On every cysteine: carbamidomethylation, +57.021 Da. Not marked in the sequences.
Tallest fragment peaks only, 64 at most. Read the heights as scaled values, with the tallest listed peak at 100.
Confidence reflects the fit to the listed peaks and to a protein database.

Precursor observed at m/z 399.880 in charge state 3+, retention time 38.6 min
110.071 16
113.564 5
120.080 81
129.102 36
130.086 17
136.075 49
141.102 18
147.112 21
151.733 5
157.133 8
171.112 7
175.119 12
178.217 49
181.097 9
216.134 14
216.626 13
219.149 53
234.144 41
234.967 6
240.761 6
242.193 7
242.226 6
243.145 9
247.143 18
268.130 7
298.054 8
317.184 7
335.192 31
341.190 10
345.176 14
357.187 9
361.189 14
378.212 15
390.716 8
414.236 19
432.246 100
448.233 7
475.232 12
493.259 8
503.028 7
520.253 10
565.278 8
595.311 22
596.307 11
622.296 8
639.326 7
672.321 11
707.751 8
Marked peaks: 147.112 y1 +K, 234.144 y2 +S, 335.192 y3 +T, 432.246 y4 +P, 216.626 y4 2+, 595.311 y5 +Y, 247.143 b2 +VF, 361.189 b3 +N, 129.102 y1-H2O, 130.086 y1-NH3, 216.134 y2-H2O, 317.184 y3-H2O, 414.236 y4-H2O, 219.149 a2, 357.187 NK[GG] internal, 520.253 NK[GG]Y internal, 120.080 Imm-F, 136.075 Imm-Y
What it could be:
  VFNK[GG]YPTSK (0.99)
Chemical formula: C55H84N14O16 | Monoisotopic mass: 1196.6190 Da | Intensity explained: 64% | Bond coverage: 7 of 8 | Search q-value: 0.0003 | Protein: Activating signal cointegrator 1 complex subunit 3 (ASCC3, Q8N3C0) | Residues: 1366-1374 | Species: Homo sapiens | Neutral mass: 1196.618 Da

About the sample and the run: Organism(s): Homo sapiens. Sample details: strain: HEK293T; material: cells; genotype: mysterin RING finger mutant (H4014N) overexpression; extract: K-ε-GG ubiquitin remnant peptide enrichment. The proteins underwent trypsin digestion. The peptide ions were fragmented by HCD; the mass spectrometer was Orbitrap Fusion Lumos.